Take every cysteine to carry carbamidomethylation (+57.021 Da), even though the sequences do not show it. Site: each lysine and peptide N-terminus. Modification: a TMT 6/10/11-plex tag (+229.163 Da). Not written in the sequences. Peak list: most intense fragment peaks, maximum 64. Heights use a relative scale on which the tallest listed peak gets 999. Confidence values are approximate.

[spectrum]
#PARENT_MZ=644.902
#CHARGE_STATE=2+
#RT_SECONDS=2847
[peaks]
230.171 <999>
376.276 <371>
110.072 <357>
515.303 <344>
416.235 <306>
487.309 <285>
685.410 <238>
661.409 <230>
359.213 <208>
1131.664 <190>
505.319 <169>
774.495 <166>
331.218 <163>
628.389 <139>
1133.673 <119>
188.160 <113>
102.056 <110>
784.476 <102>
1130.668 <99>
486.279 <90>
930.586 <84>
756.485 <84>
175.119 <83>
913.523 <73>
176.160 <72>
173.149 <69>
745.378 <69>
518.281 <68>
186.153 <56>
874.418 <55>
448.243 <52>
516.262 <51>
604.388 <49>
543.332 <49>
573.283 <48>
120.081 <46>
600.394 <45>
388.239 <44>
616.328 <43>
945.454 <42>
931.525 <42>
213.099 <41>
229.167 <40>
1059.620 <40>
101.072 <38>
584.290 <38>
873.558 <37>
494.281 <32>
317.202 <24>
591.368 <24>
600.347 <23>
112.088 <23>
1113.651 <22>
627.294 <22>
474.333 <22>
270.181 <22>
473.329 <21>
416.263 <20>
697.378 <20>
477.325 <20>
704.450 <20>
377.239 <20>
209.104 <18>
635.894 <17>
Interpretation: EGVLGVEK (prob. 0.99)
Modifications: only the fixed ones; Calculated mass: 1287.7804 Da; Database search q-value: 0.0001; Observed mass: 1287.789 Da; Order not fixed by the main ion series: none
Annotation: [(102.056, "imm(E)"), (230.171, "whole tag"), (270.181, "int. GVL"), (331.218, "a1"), (359.213, "b1"), (376.276, "y1"), (388.239, "a2"), (416.235, "b2"), (487.309, "a3"), (505.319, "y2"), (515.303, "b3"), (600.394, "a4"), (604.388, "y3"), (628.389, "b4"), (635.894, "precursor-H2O++"), (661.409, "y4"), (685.410, "b5"), (756.485, "y5-H2O"), (774.495, "y5"), (784.476, "b6"), (873.558, "y6"), (913.523, "b7"), (930.586, "y7")]
Probably mixed in: SMPAEEAHFINTK (3+, m/z 645.02): b2 448.243, y2 477.325, y3 591.368, y4 704.450, b5 745.378, b6 874.418, b7 945.454, y7 1059.620

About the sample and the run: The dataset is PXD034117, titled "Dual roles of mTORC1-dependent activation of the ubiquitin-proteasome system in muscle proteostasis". The sample under study is from Mus musculus. Sample conditions: material: skeletal muscle. Digested with trypsin. The mass spectrometer was Q Exactive HF.